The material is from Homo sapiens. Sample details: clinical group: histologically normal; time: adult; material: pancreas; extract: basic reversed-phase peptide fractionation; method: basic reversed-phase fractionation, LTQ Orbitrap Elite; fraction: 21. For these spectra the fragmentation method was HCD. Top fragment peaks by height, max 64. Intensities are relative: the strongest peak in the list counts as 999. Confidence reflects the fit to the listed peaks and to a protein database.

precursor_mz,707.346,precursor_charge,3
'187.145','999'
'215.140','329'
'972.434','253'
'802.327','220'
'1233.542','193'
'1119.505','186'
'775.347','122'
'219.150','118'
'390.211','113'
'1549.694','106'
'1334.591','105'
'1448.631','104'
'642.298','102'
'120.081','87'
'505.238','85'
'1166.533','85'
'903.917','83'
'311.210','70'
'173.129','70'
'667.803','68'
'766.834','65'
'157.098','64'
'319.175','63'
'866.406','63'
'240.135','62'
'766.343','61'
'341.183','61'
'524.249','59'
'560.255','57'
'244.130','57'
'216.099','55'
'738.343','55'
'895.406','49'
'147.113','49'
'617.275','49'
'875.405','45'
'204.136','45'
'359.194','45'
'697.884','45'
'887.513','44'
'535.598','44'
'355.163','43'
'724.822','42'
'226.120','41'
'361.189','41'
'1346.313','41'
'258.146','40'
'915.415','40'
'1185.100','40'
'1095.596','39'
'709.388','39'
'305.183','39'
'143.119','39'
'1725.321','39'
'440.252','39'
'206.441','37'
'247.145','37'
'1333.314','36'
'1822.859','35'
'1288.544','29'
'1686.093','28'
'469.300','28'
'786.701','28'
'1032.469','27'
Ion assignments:
m/z 319.18: y3
m/z 390.21: y4
m/z 505.24: y5
m/z 642.30: y6
m/z 802.33: y7
m/z 915.42: y8
m/z 972.43: y9
m/z 1119.51: y10
m/z 560.26: y10^2+
m/z 1233.54: y11
m/z 617.28: y11^2+
m/z 1334.59: y12
m/z 667.80: y12^2+
m/z 1448.63: y13
m/z 724.82: y13^2+
m/z 1549.69: y14
m/z 775.35: y14^2+
m/z 875.41: y16^2+
m/z 903.92: y17^2+
m/z 215.14: b2
m/z 766.34: y14-18^2+
m/z 766.83: y14-17^2+
m/z 866.41: y16-18^2+
m/z 895.41: y17-17^2+
m/z 440.25: b5-18
m/z 187.15: a2
m/z 157.10: internal VG
m/z 216.10: internal TN
m/z 226.12: internal VGS-18
m/z 240.14: internal GSI-18
m/z 244.13: internal VGS
m/z 258.15: internal GSI
m/z 359.19: internal GSIT
m/z 120.08: immonium F
Top candidate: TIVGSITNTNFGIC[Carbamidomethyl]HDAGRS (secure, 99%)
Modifications: carbamidomethylation on C14
Explained intensity: 75%
Protein match: Colipase (CLPS, P04118)
Residues: 91-110
Taxon: Homo sapiens
Measured neutral mass: 2119.016 Da
Residues whose order the peaks leave open: T1-I2, S5-I6, G18-S20